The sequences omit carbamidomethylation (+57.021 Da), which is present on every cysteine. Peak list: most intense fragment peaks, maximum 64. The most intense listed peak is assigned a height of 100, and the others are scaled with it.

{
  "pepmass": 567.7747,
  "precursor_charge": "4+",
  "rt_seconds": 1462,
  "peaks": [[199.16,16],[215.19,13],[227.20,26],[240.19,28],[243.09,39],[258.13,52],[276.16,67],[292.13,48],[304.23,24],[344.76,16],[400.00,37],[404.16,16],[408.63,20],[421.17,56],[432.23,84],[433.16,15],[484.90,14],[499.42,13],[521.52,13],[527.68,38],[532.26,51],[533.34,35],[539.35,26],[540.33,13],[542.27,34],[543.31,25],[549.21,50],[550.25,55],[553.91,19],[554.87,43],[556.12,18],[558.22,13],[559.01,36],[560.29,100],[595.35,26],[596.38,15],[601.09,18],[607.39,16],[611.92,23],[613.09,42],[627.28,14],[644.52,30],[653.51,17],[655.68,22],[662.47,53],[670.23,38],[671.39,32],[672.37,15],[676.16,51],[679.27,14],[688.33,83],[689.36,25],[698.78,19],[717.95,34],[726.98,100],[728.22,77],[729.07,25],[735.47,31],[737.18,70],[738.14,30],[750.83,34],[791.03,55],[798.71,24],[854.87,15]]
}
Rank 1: LEAELAEIHSETEQQQQER
Reliability: 0.99
Other possibilities: n/a
Molecular formula: C93H150N28O38 | Monoisotopic mass: 2267.0666 Da | Mass error: +1.4 ppm | Explained intensity: 34% | Bond coverage: 10 of 18 | Measured neutral mass: 2267.070 Da
Peak labels:
y2	304.23
y3	432.23
y4	560.29
y5	688.33
y5^2	344.76
y17^3	676.16
b2	243.09
b5	556.12
b6	627.28
b11^2	611.92
b12^2	662.47
b13^2	726.98
b14^2	791.03
b15^2	854.87
b12-H2O^2	653.51
a2	215.19
y3 M+1	433.16
y5 M+1	689.36

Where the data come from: Sample origin: Rattus norvegicus. Enzymatic digestion was performed using trypsin. Recorded on LTQ Orbitrap Velos. The fragment scans are low resolution (about ±0.5 m/z).